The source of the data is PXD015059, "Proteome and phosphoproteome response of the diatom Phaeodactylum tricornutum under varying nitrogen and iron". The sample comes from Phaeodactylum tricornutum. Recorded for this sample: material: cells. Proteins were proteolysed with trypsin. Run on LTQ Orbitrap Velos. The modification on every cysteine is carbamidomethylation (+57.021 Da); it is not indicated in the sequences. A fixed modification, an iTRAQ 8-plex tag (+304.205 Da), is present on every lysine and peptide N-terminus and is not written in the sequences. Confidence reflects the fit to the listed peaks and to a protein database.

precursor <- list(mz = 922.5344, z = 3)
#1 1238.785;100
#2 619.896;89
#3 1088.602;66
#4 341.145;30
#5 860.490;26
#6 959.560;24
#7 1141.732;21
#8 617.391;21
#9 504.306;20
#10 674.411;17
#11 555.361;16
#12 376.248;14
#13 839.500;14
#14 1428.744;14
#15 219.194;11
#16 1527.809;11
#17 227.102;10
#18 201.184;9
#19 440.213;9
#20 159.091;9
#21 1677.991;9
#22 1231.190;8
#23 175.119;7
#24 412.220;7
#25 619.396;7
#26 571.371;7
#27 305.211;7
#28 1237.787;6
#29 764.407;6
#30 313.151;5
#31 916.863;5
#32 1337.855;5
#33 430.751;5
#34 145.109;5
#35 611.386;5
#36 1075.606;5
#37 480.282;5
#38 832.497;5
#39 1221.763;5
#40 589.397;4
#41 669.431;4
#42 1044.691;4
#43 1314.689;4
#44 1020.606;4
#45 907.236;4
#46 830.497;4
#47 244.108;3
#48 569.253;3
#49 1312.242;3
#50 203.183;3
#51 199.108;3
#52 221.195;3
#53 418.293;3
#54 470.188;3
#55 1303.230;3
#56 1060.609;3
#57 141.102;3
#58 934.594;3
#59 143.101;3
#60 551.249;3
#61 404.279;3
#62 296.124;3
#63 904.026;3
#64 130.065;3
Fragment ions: y1 (175.119); y5 (555.361); y7 (1044.691); y8 (1141.732); y8(2+) (571.371); y9 (1238.785); y9(2+) (619.896); y10 (1337.855); y10(2+) (669.431); y13 (1677.991); y13(2+) (839.500); y14(2+) (904.026); b1 (376.248); b2 (504.306); b3 (617.391); b4 (674.411); b5 (860.490); b6 (959.560); b7 (1088.602); b9 (1314.689); b10 (1428.744); b11 (1527.809); y9-NH3 (1221.763); y9-NH3(2+) (611.386); y13-H2O(2+) (830.497); b18-NH3(2+) (1231.190); a3 (589.397); a5 (832.497); a7 (1060.609); parent-NH3(3+) (916.863); internal-EP-CO (199.108); internal-EP (227.102); internal-GW (244.108); internal-PEN (341.145); internal-PENV (440.213); internal-EPEN (470.188); imm(W) (159.091); whole tag (305.211)
Candidate: AQIGWVEPENVPPGKPGLLR
Assignment confidence: high, 99%
Modifications: only the fixed ones
Formula: C113[13C]14H205N33[15N]2O33
Monoisotopic mass: 2764.5849 Da
Error: -1.3 ppm
Intensity explained: 84%
Bond coverage: 14 of 19
Observed mass: 2764.581 Da